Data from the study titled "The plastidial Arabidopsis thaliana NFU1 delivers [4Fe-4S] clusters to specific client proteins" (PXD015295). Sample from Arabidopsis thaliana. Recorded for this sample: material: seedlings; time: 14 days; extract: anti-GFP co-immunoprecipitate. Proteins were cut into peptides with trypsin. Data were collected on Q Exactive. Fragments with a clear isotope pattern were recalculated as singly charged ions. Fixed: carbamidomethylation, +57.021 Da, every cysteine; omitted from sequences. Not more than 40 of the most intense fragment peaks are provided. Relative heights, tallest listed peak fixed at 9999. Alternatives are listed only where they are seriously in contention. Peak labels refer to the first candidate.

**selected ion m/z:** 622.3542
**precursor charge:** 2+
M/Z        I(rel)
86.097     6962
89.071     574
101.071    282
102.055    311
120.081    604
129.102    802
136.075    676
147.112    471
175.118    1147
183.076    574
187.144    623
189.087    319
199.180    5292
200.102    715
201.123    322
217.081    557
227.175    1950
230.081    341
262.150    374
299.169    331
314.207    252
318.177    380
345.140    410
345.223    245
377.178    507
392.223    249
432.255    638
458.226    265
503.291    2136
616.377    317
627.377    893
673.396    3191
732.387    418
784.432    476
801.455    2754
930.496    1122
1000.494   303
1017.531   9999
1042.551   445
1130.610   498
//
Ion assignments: 175.118 = y1 +R; 345.223 = y3 +GI; 432.255 = y4 +S; 503.291 = y5 +A; 616.377 = y6 +I; 673.396 = y7 +G; 801.455 = y8 +Q; 930.496 = y9 +E; 1017.531 = y10 +S; 1130.610 = y11 +I; 227.175 = b2 +II; 314.207 = b3 +S; 784.432 = y8-NH3; 392.223 = y8-H2O 2+; 1000.494 = y10-NH3; 199.180 = a2; 189.087 = int(SE-CO); 201.123 = int(IS); 217.081 = int(SE); 299.169 = int(QGI); 345.140 = int(SEQ); 458.226 = int(ISEQ); 86.097 = immonium L/I; 101.071 = immonium Q; 102.055 = immonium E
Sequence: IISEQGIASGIR (prob. 0.99)
Modifications: none
Molecular formula: C53H94N16O18
Precursor error: +0.5 ppm
Cleavages seen: 10 of 11
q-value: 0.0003